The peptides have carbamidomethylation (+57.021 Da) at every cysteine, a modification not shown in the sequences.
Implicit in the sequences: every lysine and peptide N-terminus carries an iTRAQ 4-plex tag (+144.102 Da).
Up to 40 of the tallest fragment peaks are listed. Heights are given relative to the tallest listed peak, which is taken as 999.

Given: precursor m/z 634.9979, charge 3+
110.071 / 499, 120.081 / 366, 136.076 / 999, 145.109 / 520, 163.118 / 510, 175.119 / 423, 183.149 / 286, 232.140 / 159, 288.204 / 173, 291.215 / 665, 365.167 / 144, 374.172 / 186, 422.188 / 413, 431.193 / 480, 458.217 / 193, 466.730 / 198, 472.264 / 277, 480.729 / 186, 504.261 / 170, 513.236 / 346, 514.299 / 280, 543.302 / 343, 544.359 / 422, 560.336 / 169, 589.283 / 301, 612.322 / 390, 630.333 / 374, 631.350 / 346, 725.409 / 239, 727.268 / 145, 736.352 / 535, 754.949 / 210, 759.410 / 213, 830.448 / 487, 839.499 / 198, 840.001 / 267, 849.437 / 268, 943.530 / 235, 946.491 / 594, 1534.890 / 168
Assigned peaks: 175.119 y1 +R, 232.140 y2 +G, 631.350 y6, 759.410 y7 +Q, 830.448 y8 +A, 943.530 y9 +L, 472.264 y9²⁺, 513.236 b3 +ACH, 374.172 b5²⁺ +FS, 431.193 b6²⁺ +N, 480.729 b7²⁺ +V, 365.167 b5-H2O²⁺, 422.188 b6-H2O²⁺, 110.071 imm. H, 120.081 imm. F, 145.109 whole tag
Candidate: ACHFSNVLAQSIQAGR (almost certain)
Modifications: only the fixed ones
Monoisotopic mass: 1901.9652 Da
Precursor mass error: +3.5 ppm
Matched intensity: 39%
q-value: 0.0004
Taxon: Mus musculus
Measured neutral mass: 1901.972 Da
Cleavage: one end was not made by the enzyme

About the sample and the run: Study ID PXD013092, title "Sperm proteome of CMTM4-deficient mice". Source organism: Mus musculus. The proteins underwent trypsin digestion. MS used: Q Exactive.